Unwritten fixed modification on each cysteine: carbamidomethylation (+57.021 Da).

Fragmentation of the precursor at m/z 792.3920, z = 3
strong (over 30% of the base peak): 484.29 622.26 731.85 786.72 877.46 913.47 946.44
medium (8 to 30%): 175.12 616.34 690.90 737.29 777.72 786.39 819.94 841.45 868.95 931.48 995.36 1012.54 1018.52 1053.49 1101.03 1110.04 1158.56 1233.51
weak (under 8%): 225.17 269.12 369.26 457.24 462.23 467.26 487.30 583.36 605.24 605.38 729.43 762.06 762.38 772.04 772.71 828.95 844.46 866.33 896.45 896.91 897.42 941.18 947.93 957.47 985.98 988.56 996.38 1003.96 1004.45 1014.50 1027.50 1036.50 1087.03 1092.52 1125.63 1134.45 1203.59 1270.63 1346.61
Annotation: y1 at 175.12 | y4 at 462.23 | y5 at 622.26 | y6 at 737.29 | y7 at 866.33 | y12^2 at 731.85 | y15^2 at 896.91 | y16^2 at 946.44 | y17^2 at 1003.96 | y18^2 at 1053.49 | y19^2 at 1110.04 | b3 at 369.26 | b4 at 484.29 | b5 at 583.36 | b8 at 913.47 | b8^2 at 457.24 | b9 at 1012.54 | b10 at 1125.63 | b12^2 at 690.90 | b14^2 at 819.94 | b15^2 at 877.46 | b16^2 at 957.47 | b17^2 at 985.98 | b18^2 at 1036.50 | b19^2 at 1101.03 | y5-17 at 605.24 | y9-17 at 1134.45 | y10-17 at 1233.51 | y11-17 at 1346.61 | b4-17 at 467.26 | b8-17 at 896.45 | b18-18^2 at 1027.50 | b19-17^2 at 1092.52 | prec-18^3 at 786.39 | prec-17^3 at 786.72
First choice: RLVDVSQDVIVREEDCGTER
Estimated probability: 99%
Calculated monoisotopic mass: 2374.1547 Da
Mass error: -0.2 ppm
Matched intensity: 79%
Protein match: DNA-directed RNA polymerase subunit beta' (rpoC, Q0RRS9)
Residues: 862-881
Organism: Frankia alni
Observed mass: 2374.154 Da
Order taken from the database: S6-D8, V11-R12

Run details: This sample is of Frankia alni ACN14a origin. The sample: strain: ACN14a. Protease used: trypsin. Mass spectrometer used: Q Exactive.